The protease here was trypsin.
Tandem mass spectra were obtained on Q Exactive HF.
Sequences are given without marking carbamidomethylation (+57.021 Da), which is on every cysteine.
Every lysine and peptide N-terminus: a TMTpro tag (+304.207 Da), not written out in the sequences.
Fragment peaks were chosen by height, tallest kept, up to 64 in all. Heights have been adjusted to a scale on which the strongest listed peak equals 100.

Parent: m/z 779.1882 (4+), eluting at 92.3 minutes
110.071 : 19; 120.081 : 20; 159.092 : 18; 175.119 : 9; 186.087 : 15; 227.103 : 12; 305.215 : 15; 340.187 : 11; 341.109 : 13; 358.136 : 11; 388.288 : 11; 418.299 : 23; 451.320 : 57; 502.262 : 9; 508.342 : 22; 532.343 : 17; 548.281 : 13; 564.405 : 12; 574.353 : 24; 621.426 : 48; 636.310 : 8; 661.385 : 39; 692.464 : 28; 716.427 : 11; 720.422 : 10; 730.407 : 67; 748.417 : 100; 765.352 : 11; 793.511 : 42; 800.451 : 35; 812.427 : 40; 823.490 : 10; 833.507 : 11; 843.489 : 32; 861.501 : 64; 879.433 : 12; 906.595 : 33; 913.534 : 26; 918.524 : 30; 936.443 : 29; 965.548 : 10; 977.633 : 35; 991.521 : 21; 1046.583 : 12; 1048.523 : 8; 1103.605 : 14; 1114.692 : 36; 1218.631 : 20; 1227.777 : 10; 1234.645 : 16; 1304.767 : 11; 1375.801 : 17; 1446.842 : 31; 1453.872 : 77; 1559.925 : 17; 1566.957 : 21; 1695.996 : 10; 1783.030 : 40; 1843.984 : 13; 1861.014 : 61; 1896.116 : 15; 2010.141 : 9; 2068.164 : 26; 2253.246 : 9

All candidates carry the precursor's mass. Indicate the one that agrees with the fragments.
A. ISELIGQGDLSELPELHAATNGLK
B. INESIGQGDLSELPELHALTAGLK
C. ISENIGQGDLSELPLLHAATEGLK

Answer: B

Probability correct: 99%
Identified fragments: 748.417 (b4); 1453.872 (y11); 730.407 (b4-18); 861.501 (b5); 451.320 (y1); 621.426 (y3); 793.511 (y5); 1783.030 (y14); 661.385 (b3); 1114.692 (y8); 977.633 (y7); 906.595 (y6); 843.489 (b5-18); 918.524 (b6); 692.464 (y4); 2068.164 (y17); 418.299 (b1); 1566.957 (y12); 1218.631 (b9); 110.071 (imm H); 532.343 (b2); 305.215 (whole tag); 1896.116 (y15); 186.087 (int GQ); 1103.605 (b8); 548.281 (int PELHA); 564.405 (y2); 227.103 (int PE); 1046.583 (b7); 358.136 (int GQGD); 833.507 (a5); 340.187 (int ELP); 1227.777 (y9); 720.422 (a4); 1695.996 (y13); 2253.246 (y19)